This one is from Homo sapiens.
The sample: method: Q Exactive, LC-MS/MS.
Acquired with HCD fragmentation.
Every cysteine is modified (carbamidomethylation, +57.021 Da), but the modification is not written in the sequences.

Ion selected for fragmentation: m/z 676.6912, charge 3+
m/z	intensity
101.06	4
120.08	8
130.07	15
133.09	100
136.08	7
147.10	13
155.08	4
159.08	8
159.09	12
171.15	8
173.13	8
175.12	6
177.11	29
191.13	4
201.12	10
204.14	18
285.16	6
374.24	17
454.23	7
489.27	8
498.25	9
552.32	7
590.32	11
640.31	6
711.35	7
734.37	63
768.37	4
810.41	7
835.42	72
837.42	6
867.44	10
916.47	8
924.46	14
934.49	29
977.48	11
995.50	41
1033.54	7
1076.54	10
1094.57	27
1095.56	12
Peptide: AGVGPGLGEWAVVTGSTDGIGK (almost certain, 99%)
PTMs: none
Calculated mass: 2027.0324 Da
Precursor mass error: +9.6 ppm
Share of listed intensity explained: 59%
Bonds covered: 11 of 21
Protein: Very-long-chain 3-oxoacyl-CoA reductase (HSD17B12, Q53GQ0)
Residues: 43-64
Species: Homo sapiens
Measured neutral mass: 2027.052 Da
Order not fixed by the main ion series: A1-G4, P5-L7, G8-W10, G15-S16, G19-I20, G21-K22
Assignments:
101.06	4	?
120.08	8	?
130.07	15	?
133.09	100	?
136.08	7	?
147.10	13	?
155.08	4	int(GP)
159.08	8	int(TG)
159.09	12	immonium W
171.15	8	?
173.13	8	int(VT-CO)
175.12	6	?
177.11	29	?
191.13	4	?
201.12	10	int(VT)
204.14	18	y2
285.16	6	b4
374.24	17	y4
454.23	7	int(PGLGE)
489.27	8	y5
498.25	9	?
552.32	7	b7
590.32	11	y6
640.31	6	int(PGLGEW)
711.35	7	?
734.37	63	y8
768.37	4	?
810.41	7	?
835.42	72	y9
837.42	6	?
867.44	10	?
916.47	8	y10-H2O
924.46	14	b10
934.49	29	y10
977.48	11	b11-H2O
995.50	41	b11
1033.54	7	?
1076.54	10	?
1094.57	27	b12
1095.56	12	?